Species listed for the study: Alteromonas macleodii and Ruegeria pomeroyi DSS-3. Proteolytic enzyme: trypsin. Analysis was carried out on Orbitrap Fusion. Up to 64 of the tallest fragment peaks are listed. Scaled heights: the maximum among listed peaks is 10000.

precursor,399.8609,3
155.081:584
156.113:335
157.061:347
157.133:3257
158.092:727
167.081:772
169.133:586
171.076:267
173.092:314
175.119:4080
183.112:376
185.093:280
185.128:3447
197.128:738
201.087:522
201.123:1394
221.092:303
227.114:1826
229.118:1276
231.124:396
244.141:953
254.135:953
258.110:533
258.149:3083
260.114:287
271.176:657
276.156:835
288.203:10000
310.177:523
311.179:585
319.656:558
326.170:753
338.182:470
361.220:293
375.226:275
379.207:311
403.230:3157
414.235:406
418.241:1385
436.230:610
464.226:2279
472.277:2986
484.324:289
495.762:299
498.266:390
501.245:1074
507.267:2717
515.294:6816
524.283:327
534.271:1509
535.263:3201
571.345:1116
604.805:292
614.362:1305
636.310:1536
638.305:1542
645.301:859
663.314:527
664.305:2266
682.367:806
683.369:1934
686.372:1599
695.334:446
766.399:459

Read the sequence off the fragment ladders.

Precursor: m/z 399.8609; charge: 3+; neutral mass: 1196.561 Da.

y ladder, read from the C-terminal end, beginning with water plus a proton (19.018):
y1 175.119: +156.101 = R
y2 288.203: +113.084 = L/I
y3 403.230: +115.027 = D
y4 534.271: +131.041 = M
y5 663.314: +129.043 = E
Last y ion to whole peptide (MH+): 534.25 = a stretch of undetermined residues

b series, N-terminal end first, starting from the mass of a proton (1.007):
b2 244.141: +243.134 = tentatively D + K, or R + S, order unknown
b4 464.226: +220.085 = tentatively G + Y, order unknown
b5 535.263: +71.037 = A
b6 664.305: +129.042 = E

From these steps alone: <gap 243.134><gap 220.085>AEMDLR. Any L could be I.

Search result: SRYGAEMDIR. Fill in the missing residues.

243.134 Da is SR, whose residues add up to 243.133.
220.085 Da is YG, whose residues add up to 220.085.
Peptide mass: 1196.561 Da (calculated).

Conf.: almost certain
Peak identities: [(288.203, "y2"), (175.119, "y1"), (535.263, "b5"), (403.230, "y3"), (507.267, "a5"), (464.226, "b4"), (664.305, "b6"), (227.114, "b2-NH3"), (636.310, "a6"), (534.271, "y4"), (244.141, "b2"), (645.301, "y5-H2O"), (158.092, "y1-NH3"), (271.176, "y2-NH3"), (436.230, "a4"), (258.110, "int(GAE)"), (663.314, "y5"), (379.207, "a3")]
Likely also present: IDVPVEK (2+), giving b2 229.118, y2 276.156, y3 375.226, y4 472.277, y5 571.345, y6 686.372